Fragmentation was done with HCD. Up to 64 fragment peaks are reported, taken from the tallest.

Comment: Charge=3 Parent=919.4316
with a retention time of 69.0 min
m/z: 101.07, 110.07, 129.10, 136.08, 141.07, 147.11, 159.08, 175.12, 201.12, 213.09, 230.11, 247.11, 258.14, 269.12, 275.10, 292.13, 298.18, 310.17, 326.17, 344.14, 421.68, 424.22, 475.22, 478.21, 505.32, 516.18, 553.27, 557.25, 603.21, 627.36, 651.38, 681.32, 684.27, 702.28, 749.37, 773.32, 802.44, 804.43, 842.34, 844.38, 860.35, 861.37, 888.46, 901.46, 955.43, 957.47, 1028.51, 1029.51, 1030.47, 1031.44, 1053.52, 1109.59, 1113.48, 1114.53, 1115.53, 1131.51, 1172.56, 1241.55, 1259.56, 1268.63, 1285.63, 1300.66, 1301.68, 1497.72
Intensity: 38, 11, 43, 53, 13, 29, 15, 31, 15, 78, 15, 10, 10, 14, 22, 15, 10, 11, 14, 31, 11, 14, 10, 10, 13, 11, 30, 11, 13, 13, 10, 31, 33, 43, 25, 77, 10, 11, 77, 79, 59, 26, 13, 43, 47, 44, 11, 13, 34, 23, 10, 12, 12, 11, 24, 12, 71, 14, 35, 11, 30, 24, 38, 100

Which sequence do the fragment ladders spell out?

Since the precursor at m/z 919.4316 has charge 3+, its neutral mass is 2755.273 Da.

Start at 19.018 (water plus a proton) and follow the y series from the C-terminus:
y1 147.11: +128.09 = K
y2 310.17: +163.06 = Y
y3 424.22: +114.05 = N
y4 553.27: +129.05 = E
y5 681.32: +128.05 = Q
y6 844.38: +163.06 = Y
y7 957.47: +113.09 = L/I
y8 1028.51: +71.04 = A
y9 1115.53: +87.02 = S
y10 1172.56: +57.03 = G
y11 1285.63: +113.07 = L/I
y13 1497.72: +212.09 = a gap that fits D + P (order open)
MH+ minus the last y ion: 1258.56 = a gap of unknown composition

The b series goes from the N-terminus, and its starting value is a proton (1.007):
b ion 344.14: +343.13 = a gap of unknown composition
b ion 516.18: +172.04 = a gap that fits D + G (order open)
b ion 603.21: +87.03 = S
b ion 702.28: +99.07 = V
b ion 773.32: +71.04 = A
b ion 860.35: +87.03 = S
b ion 1030.47: +170.12 = a gap that fits A + V, or G + L/I (order open)
b ion 1131.51: +101.04 = T
b ion 1259.56: +128.05 = Q

That gives [343.13][172.04]SVAS[170.12]TQ[212.09]LGSALYQENYK; these steps do not settle the rest. Leu and Ile weigh the same, so both are written L.

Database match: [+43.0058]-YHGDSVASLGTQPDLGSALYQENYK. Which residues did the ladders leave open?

Gap 343.13 -> [+43.0058]-YH (343.128)
Gap 172.04 -> GD (172.048)
Gap 170.12 -> LG (170.106)
Gap 212.09 -> PD (212.080)
Whole peptide: calculated 2755.273 Da, measured 2755.273.

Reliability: high
Fragment ions: y(1) at 147.11, y(2) at 310.17, y(3) at 424.22, y(4) at 553.27, y(5) at 681.32, y(6) at 844.38, y(7) at 957.47, y(8) at 1028.51, y(9) at 1115.53, y(10) at 1172.56, y(11) at 1285.63, y(13) at 1497.72, y(13)(2+) at 749.37, b(2) at 344.14, b(4) at 516.18, b(5) at 603.21, b(6) at 702.28, b(7) at 773.32, b(8) at 860.35, b(10) at 1030.47, b(11) at 1131.51, b(12) at 1259.56, y(1)-H2O at 129.10, y(11)-NH3 at 1268.63, b(6)-H2O at 684.27, b(8)-H2O at 842.34, b(8)-H2O(2+) at 421.68, b(9)-H2O at 955.43, b(9)-H2O(2+) at 478.21, b(11)-H2O at 1113.48, b(11)-H2O(2+) at 557.25, b(12)-H2O at 1241.55, int(AS-H2O) at 141.07, int(AS) at 159.08, int(SL) at 201.12, int(PD) at 213.09, int(TQ) at 230.11, int(SVA) at 258.14, int(YQ) at 292.13, int(PDL) at 326.17, Imm-Q at 101.07, Imm-H at 110.07, Imm-Y at 136.08, y(8) iso1 at 1029.51